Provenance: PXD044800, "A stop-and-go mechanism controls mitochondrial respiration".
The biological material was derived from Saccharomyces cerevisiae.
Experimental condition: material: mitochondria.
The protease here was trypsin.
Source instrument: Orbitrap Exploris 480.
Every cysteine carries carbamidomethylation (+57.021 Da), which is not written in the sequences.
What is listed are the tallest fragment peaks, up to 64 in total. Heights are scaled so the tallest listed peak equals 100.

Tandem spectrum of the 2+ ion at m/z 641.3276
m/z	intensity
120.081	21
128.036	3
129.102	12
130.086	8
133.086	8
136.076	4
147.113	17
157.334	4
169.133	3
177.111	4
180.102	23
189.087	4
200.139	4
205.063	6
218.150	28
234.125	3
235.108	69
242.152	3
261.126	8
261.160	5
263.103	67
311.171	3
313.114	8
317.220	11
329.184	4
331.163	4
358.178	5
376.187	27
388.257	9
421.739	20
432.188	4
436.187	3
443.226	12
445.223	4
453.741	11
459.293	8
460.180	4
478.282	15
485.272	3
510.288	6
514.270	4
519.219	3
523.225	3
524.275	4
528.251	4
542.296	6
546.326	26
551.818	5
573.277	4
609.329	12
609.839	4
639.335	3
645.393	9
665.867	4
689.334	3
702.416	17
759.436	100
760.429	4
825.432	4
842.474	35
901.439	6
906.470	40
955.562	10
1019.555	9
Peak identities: y_1 at 147.113, y_2 at 218.150, y_3 at 317.220, y_4 at 388.257, y_5 at 459.293, y_6 at 546.326, y_7 at 645.393, y_8 at 702.416, y_9 at 759.436, y_10 at 906.470, y_10^2+ at 453.741, y_11 at 1019.555, y_11^2+ at 510.288, b_2 at 263.103, b_3 at 376.187, b_4 at 523.225, y_1-18 at 129.102, y_1-17 at 130.086, y_2-18 at 200.139, y_10-64 at 842.474, y_10-64^2+ at 421.739, y_10-17^2+ at 445.223, y_11-64 at 955.562, y_11-64^2+ at 478.282, b_3-18 at 358.178, b_10-64 at 901.439, a_2 at 235.108, parent-64^2+ at 609.329, internal M(+15.99)G at 205.063, internal AAV at 242.152, internal LM(+15.99) at 261.126, internal FL at 261.160, internal VSAA at 329.184, F immonium at 120.081
Likeliest peptide: DFLM(+15.99)GGVSAAVAK
Confidence in the match: firm
Theoretical neutral mass: 1280.6435 Da
Precursor error: -2.2 ppm
Bonds covered: 11 of 12
Protein match: ADP,ATP carrier protein 2 (PET9, P18239)
Position in protein: 26-38
Organism: Saccharomyces cerevisiae
Termini: one end was not made by the enzyme
Stretches of unproven order: D1-F2